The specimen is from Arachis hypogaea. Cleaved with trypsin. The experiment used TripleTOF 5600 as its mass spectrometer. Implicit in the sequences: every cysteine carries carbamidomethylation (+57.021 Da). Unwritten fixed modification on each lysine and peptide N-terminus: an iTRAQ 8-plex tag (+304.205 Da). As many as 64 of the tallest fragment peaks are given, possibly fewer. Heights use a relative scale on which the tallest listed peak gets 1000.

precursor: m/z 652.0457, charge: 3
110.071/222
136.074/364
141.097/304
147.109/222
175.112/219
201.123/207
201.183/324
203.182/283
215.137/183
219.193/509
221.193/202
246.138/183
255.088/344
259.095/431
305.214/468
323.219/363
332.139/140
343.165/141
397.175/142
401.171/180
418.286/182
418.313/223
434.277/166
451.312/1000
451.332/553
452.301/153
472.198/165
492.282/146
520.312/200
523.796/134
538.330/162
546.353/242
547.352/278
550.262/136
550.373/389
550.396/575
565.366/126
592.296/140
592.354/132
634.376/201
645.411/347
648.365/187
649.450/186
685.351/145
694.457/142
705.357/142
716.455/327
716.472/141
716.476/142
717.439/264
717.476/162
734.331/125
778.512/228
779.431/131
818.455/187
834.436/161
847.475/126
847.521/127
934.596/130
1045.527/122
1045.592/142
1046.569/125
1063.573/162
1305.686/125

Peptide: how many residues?
It has 12 residues.

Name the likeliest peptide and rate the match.
- LQVAMESLEVVK	99%

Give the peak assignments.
[(451.31, "y1"), (550.40, "y2"), (645.41, "b3"), (716.46, "b4"), (546.35, "b2"), (778.51, "y4"), (649.45, "y3"), (418.29, "b1"), (1063.57, "b7"), (1305.69, "b9"), (1046.57, "b7-NH3")]

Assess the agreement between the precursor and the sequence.
Theory gives m/z 652.0549; the error is then -14.2 ppm.